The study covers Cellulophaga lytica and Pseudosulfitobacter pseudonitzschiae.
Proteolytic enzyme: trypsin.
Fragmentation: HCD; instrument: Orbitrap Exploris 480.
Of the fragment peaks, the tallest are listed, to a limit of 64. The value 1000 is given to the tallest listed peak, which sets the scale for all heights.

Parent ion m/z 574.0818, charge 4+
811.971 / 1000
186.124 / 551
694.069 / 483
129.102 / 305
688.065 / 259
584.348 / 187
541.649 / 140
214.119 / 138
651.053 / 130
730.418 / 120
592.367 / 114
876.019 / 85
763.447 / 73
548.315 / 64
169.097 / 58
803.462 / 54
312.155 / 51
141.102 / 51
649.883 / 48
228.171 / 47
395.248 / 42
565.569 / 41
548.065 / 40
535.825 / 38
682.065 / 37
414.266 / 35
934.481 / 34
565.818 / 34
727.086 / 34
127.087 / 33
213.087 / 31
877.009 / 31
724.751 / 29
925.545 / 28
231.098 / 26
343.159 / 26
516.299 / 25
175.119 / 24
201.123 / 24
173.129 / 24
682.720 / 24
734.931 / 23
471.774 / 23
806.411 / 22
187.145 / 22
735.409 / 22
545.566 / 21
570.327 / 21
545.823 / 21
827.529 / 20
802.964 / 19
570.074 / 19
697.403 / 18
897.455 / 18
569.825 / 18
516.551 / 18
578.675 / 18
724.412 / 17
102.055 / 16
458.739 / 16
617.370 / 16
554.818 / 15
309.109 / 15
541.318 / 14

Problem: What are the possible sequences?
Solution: NVETVKPGGLDLKDRLVGVQR
Reliability: secure, 99%
Also possible: -

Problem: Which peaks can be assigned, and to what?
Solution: y(15)^2+ = 811.97, a(2) = 186.12, y(19)^3+ = 694.07, y(16)^3+ = 584.35, y(15)^3+ = 541.65, b(2) = 214.12, y(18)^3+ = 651.05, y(10)^2+ = 592.37, y(16)^2+ = 876.02, y(14)^2+ = 763.45, y(15)-17^2+ = 803.46, y(11)^2+ = 649.88, int. VK = 228.17, y(10)^3+ = 395.25, y(9)^2+ = 535.83, y(7)^2+ = 414.27, y(20)^3+ = 727.09, int. ET-18 = 213.09, y(17)^2+ = 925.55, int. ET = 231.10, b(3) = 343.16, y(1) = 175.12, int. TV = 201.12, int. TV-28 = 173.13, y(13)^2+ = 734.93, y(8)^2+ = 471.77, y(20)^4+ = 545.57, prec-17^4+ 2nd isotope = 570.33, y(7) = 827.53, y(15)-18^2+ = 802.96, prec-17^4+ isotope = 570.07, prec-17^4+ = 569.83, Imm-E = 102.06, y(17)^3+ = 617.37